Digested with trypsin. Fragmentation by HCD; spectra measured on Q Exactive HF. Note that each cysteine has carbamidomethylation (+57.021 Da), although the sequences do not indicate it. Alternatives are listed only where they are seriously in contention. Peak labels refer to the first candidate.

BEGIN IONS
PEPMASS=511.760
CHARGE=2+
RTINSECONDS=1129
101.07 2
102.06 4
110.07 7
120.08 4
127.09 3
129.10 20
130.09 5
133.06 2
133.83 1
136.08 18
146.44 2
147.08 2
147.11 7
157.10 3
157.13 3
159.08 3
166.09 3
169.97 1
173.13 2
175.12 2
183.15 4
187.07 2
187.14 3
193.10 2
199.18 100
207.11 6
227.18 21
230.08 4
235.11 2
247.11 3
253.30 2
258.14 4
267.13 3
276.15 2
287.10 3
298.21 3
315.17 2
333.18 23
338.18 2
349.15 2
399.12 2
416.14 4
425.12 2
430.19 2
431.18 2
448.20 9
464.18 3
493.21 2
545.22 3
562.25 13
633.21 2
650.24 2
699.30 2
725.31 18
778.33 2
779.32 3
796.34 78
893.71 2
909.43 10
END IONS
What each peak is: 102.06 = imm(E), 129.10 = y_1-H2O, 130.09 = y_1-NH3, 136.08 = imm(Y), 147.11 = y_1, 159.08 = internal GE-CO, 187.07 = internal GE, 199.18 = a_2, 207.11 = internal AY-CO, 227.18 = b_2, 230.08 = internal ND, 235.11 = internal AY, 258.14 = y_2-H2O, 276.15 = y_2, 287.10 = internal NDG, 298.21 = b_3, 315.17 = y_3-H2O, 333.18 = y_3, 349.15 = internal AYN, 416.14 = internal NDGE, 430.19 = y_4-H2O, 431.18 = y_4-NH3, 448.20 = y_4, 464.18 = internal AYND, 545.22 = y_5-NH3, 562.25 = y_5, 725.31 = y_6, 778.33 = y_7-H2O, 779.32 = y_7-NH3, 796.34 = y_7, 909.43 = y_8
Putative IDs: {"LIAYNDGEK": "very high, 99%"}
Modified residues: none | Molecular formula: C45H71N11O16 | Intensity explained: 85% | Bonds covered: 8 of 8 | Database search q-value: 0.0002 | Neutral mass: 1021.505 Da | Residues the ladder does not order: none